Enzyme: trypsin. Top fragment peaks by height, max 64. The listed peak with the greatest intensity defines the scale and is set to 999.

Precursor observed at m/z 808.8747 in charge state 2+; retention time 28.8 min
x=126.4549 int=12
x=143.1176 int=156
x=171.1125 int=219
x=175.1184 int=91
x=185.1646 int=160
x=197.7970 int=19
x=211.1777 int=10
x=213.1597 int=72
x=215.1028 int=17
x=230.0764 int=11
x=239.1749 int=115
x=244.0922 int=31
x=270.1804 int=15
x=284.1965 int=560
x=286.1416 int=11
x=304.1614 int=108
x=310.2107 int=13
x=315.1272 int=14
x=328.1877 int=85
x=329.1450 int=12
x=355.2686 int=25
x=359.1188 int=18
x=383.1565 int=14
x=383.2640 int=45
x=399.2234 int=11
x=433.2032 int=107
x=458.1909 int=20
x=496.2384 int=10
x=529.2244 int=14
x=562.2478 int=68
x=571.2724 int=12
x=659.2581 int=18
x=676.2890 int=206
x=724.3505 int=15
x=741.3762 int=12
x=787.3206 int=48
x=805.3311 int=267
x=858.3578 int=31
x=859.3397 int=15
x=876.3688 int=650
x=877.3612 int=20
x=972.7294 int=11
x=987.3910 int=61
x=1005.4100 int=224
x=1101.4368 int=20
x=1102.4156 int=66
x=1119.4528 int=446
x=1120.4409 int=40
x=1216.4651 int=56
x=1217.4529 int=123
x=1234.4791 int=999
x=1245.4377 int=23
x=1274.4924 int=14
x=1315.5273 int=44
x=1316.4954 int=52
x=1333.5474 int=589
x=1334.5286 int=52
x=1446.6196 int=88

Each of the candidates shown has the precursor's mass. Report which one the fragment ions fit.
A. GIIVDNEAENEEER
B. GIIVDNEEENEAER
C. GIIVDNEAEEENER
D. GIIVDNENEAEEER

A fits best.

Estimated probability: 99%
Identified fragments: {"175.1184": "y1+", "304.1614": "y2+", "433.2032": "y3+", "562.2478": "y4+", "676.2890": "y5+", "805.3311": "y6+", "876.3688": "y7+", "1005.4100": "y8+", "1119.4528": "y9+", "1234.4791": "y10+", "1333.5474": "y11+", "1446.6196": "y12+", "171.1125": "b2+", "284.1965": "b3+", "383.2640": "b4+", "741.3762": "b7+", "659.2581": "y5-NH3+", "787.3206": "y6-H2O+", "858.3578": "y7-H2O+", "859.3397": "y7-NH3+", "987.3910": "y8-H2O+", "1101.4368": "y9-H2O+", "1216.4651": "y10-H2O+", "1217.4529": "y10-NH3+", "1315.5273": "y11-H2O+", "724.3505": "b7-NH3+", "143.1176": "a2+", "355.2686": "a4+", "185.1646": "int(IV-CO)", "213.1597": "int(IV)", "215.1028": "int(VD)", "230.0764": "int(DN)", "244.0922": "int(NE)", "315.1272": "int(NEA)", "328.1877": "int(IVD)", "329.1450": "int(VDN)", "359.1188": "int(DNE)", "458.1909": "int(VDNE)"}